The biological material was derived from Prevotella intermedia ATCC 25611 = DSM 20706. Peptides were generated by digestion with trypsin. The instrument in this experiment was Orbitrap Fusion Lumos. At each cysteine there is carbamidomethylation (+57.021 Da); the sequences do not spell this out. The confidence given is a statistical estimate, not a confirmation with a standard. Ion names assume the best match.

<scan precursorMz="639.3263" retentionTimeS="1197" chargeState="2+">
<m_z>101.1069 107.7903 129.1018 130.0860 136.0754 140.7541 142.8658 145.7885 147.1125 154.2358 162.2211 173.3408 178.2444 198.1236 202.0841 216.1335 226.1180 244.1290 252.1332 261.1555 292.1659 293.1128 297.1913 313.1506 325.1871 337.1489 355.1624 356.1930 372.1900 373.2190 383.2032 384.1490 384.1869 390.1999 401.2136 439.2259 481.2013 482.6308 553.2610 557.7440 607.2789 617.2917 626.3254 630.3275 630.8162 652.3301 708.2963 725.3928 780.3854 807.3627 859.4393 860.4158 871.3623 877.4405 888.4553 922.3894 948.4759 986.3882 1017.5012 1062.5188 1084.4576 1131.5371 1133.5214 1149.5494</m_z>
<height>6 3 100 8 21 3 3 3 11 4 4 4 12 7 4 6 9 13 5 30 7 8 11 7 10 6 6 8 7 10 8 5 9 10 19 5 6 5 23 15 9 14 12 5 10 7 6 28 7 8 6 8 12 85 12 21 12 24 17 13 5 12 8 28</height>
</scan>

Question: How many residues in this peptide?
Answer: The peptide is 12 residues long.

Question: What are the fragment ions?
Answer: y1 +K at 147.1125; y2 +N at 261.1555; y3 +E at 390.1999; y4 +Y at 553.2610; y5 +V at 652.3301; y7 +GA at 780.3854; y8 +P at 877.4405; y8^2 at 439.2259; y9 +A at 948.4759; y10 +N at 1062.5188; y11 +S at 1149.5494; b2 +KS at 216.1335; b4 +NA at 401.2136; b7 +PGA at 626.3254; b8 +V at 725.3928; b9 +Y at 888.4553; b10 +E at 1017.5012; b11 +N at 1131.5371; y1-H2O at 129.1018; y1-NH3 at 130.0860; y2-NH3 at 244.1290; y3-H2O at 372.1900; y8-NH3 at 860.4158; b2-H2O at 198.1236; b3-NH3 at 313.1506; b4-H2O at 383.2032; b4-NH3 at 384.1869; a1 at 101.1069; a4 at 373.2190; p-H2O^2 at 630.3275; p-NH3^2 at 630.8162; internal APG at 226.1180; internal YE at 293.1128; internal PGAV at 325.1871; internal PGAVYE at 617.2917; imm Y at 136.0754

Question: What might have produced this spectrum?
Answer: KSNAPGAVYENK (99%)

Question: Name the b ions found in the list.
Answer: b2, b4, b7, b8, b9, b10 and b11.

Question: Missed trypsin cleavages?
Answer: Uncut after K1; total 1.